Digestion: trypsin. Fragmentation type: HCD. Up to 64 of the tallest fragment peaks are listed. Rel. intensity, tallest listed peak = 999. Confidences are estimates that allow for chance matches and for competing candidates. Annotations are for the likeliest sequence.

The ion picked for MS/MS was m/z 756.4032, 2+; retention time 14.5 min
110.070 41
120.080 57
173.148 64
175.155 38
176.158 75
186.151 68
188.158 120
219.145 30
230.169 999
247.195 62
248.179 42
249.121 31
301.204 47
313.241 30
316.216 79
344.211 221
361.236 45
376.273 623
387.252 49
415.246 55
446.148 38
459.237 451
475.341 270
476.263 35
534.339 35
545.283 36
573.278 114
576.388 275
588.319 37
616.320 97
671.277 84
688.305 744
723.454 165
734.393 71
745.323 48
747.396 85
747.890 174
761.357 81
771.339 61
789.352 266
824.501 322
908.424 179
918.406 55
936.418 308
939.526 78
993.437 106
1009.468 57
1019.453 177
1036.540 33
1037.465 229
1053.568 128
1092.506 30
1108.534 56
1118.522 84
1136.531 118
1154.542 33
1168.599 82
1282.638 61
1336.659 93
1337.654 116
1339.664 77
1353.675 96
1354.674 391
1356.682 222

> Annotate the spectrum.
376.273	y1
475.341	y2
576.388	y3
723.454	y4
824.501	y5
939.526	y6
1053.568	y7
1168.599	y8
344.211	b1
459.237	b2
573.278	b3
688.305	b4
789.352	b5
936.418	b6
1037.465	b7
1136.531	b8
1036.540	y7-NH3
671.277	b4-NH3
771.339	b5-H2O
918.406	b6-H2O
1019.453	b7-H2O
1118.522	b8-H2O
316.216	a1
545.283	a3
761.357	a5
908.424	a6
1009.468	a7
1108.534	a8
747.396	prec-H2O 2+
747.890	prec-NH3 2+
249.121	TF internal
446.148	DNDT internal
120.080	F immonium
230.169	tag ion

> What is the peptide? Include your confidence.
[TMT6plex]-NDNDTFTVK[TMT6plex]
Assignment confidence: confident